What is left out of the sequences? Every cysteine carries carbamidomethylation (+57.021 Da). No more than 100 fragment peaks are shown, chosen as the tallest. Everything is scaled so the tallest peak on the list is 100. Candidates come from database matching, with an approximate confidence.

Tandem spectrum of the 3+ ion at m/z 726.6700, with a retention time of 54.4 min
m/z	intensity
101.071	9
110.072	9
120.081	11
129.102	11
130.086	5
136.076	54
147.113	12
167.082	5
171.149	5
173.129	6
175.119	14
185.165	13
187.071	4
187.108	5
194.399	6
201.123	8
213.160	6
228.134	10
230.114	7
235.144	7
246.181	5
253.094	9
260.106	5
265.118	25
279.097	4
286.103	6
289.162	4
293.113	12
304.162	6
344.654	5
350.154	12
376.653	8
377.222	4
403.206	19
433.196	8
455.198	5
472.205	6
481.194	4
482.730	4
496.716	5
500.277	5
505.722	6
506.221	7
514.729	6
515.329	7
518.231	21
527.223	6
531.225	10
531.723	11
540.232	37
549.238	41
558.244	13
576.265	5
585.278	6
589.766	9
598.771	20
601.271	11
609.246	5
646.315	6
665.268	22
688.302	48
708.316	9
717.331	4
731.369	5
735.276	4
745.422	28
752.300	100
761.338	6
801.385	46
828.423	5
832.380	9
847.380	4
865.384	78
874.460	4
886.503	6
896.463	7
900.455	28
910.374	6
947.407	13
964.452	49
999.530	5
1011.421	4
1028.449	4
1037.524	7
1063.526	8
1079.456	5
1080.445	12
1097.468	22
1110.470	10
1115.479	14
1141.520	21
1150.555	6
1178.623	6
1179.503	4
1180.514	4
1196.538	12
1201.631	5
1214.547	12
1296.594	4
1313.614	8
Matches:
1. QMQSHISDTSVVLSM(+15.99)DNNR, 0.99
Modified residues: oxidation on M15
Formula: C86H144N28O34S2
Precursor mass error: +1.9 ppm
Explained intensity: 59%
Neutral mass: 2176.988 Da
Peak identities:
- 101.07: a1
- 110.07: Imm-H
- 173.13: int IS-CO
- 175.12: y1
- 185.17: int VL-CO
- 187.11: int SV
- 201.12: int IS
- 213.16: int VL
- 260.11: b2
- 289.16: y2
- 344.65: y6-CH4SO 2+
- 376.65: y6 2+
- 403.21: y3
- 433.20: y7 2+
- 455.20: b8-H2O 2+
- 482.73: y8 2+
- 505.72: b9-H2O 2+
- 506.22: b9-H2O 2+ 13C
- 514.73: b9 2+
- 518.23: y4
- 549.24: b10-H2O 2+
- 558.24: b10 2+
- 598.77: b11-H2O 2+
- 601.27: y5-CH4SO
- 665.27: y5
- 688.30: y6-CH4SO
- 708.32: b6-NH3
- 735.28: y6-NH3
- 752.30: y6
- 801.39: y7-CH4SO
- 847.38: y7-H2O
- 865.38: y7
- 900.46: y8-CH4SO
- 910.37: b8-NH3
- 964.45: y8
- 1011.42: b9-NH3
- 1028.45: b9
- 1063.53: y9
- 1097.47: b10-H2O
- 1115.48: b10
- 1150.56: y10
- 1196.54: b11-H2O
- 1214.55: b11
- 1296.59: b12-NH3
- 1313.61: b12

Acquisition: The sample was sourced from Homo sapiens. Recorded for this sample: material: saliva; clinical group: healthy; fraction: 2. Fragmentation mode: HCD.